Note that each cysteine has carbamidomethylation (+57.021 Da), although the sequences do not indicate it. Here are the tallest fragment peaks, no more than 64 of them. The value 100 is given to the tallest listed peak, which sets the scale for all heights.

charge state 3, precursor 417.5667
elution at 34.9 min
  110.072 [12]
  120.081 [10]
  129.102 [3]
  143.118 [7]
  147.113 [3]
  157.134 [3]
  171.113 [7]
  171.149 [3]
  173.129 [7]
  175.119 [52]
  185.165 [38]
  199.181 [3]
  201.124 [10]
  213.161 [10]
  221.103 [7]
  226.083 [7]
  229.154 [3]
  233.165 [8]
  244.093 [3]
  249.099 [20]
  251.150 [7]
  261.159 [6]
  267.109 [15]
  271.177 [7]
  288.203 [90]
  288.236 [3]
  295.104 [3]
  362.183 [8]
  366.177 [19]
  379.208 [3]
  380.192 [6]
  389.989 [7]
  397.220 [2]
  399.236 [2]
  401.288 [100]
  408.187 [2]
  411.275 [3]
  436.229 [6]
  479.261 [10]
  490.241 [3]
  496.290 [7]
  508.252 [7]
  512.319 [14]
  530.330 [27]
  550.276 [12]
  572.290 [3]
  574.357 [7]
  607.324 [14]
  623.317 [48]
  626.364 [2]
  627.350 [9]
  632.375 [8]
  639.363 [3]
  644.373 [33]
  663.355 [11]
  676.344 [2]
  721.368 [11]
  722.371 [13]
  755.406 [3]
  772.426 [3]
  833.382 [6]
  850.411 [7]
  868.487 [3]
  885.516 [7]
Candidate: VQ(+0.98)HLQNELIR
Estimated confidence: 0.99
Modified residues: deamidation on Q2
Calculated mass: 1249.6779 Da
Precursor error: +0.3 ppm
Matched intensity: 63%
Species: Homo sapiens
Measured neutral mass: 1249.678 Da
Order not fixed by the main ion series: V1-H3
Matched peaks:
  110.072 [12] immonium H
  120.081 [10] ?
  129.102 [3] ?
  143.118 [7] ?
  147.113 [3] ?
  157.134 [3] ?
  171.113 [7] ?
  171.149 [3] ?
  173.129 [7] ?
  175.119 [52] y1
  185.165 [38] ?
  199.181 [3] ?
  201.124 [10] a2
  213.161 [10] ?
  221.103 [7] ?
  226.083 [7] int. NE-H2O
  229.154 [3] ?
  233.165 [8] ?
  244.093 [3] int. NE
  249.099 [20] ?
  251.150 [7] int. HL
  261.159 [6] ?
  267.109 [15] int. Q(+0.98)H
  271.177 [7] y2-NH3
  288.203 [90] y2
  288.236 [3] ?
  295.104 [3] ?
  362.183 [8] ?
  366.177 [19] b3
  379.208 [3] int. HLQ
  380.192 [6] int. Q(+0.98)HL
  389.989 [7] ?
  397.220 [2] ?
  399.236 [2] ?
  401.288 [100] y3
  408.187 [2] ?
  411.275 [3] ?
  436.229 [6] ?
  479.261 [10] b4
  490.241 [3] ?
  496.290 [7] ?
  508.252 [7] int. Q(+0.98)HLQ
  512.319 [14] y4-H2O
  530.330 [27] y4
  550.276 [12] ?
  572.290 [3] ?
  574.357 [7] ?
  607.324 [14] b5
  623.317 [48] ?
  626.364 [2] y5-H2O
  627.350 [9] y5-NH3
  632.375 [8] ?
  639.363 [3] ?
  644.373 [33] y5
  663.355 [11] ?
  676.344 [2] ?
  721.368 [11] b6
  722.371 [13] ?
  755.406 [3] y6-NH3
  772.426 [3] y6
  833.382 [6] b7-NH3
  850.411 [7] b7
  868.487 [3] y7-NH3
  885.516 [7] y7

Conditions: The analysed material came from Homo sapiens. The sample was digested using trypsin. Fragmentation = HCD.